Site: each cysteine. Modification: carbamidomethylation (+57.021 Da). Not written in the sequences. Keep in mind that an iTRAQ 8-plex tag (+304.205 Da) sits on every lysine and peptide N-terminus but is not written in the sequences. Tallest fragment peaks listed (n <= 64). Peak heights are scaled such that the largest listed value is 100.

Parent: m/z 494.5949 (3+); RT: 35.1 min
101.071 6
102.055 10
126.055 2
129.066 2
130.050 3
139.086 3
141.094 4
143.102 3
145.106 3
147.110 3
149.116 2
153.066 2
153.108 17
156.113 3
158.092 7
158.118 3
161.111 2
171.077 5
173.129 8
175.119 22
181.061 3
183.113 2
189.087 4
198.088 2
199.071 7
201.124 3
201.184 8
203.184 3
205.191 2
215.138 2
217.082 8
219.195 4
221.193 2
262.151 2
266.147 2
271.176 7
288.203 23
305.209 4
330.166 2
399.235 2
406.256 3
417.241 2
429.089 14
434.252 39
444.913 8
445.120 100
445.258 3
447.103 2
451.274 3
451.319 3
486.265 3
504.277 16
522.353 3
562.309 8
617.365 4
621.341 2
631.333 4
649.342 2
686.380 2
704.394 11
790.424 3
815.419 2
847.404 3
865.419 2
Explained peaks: 175.12 y1 +R, 288.20 y2 +L, 417.24 y3 +E, 504.28 y4 +S, 617.37 y5 +L, 704.39 y6 +S, 434.25 b1 +E, 562.31 b2 +Q, 649.34 b3 +S, 865.42 b5 +ES, 158.09 y1-NH3, 271.18 y2-NH3, 399.24 y3-H2O, 486.27 y4-H2O, 686.38 y6-H2O, 815.42 y7-H2O, 631.33 b3-H2O, 847.40 b5-H2O, 406.26 a1, 621.34 a3, 330.17 int(ESL), 101.07 immonium Q, 102.06 immonium E, 305.21 intact tag
Call: EQSESLSELR
Estimated confidence: 99%
PTMs: only the fixed ones
Elemental formula: C54[13C]7H104N17[15N]O24
Calculated monoisotopic mass: 1480.7676 Da
Precursor mass error: -3.2 ppm
Share of listed intensity explained: 42%
Backbone bonds with an ion: 9 of 9
Source protein: MTCL family member 3 (Mtcl3, A0ABK0L8H3)
Location: 634-643

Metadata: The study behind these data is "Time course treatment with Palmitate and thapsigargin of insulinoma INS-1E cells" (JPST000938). Sample species: Rattus rattus. Sample conditions: material: INS-1E insulinoma cells; strain: INS-1E. The digestion used trypsin. Fragment spectra were generated by HCD and measured on LTQ Orbitrap Velos.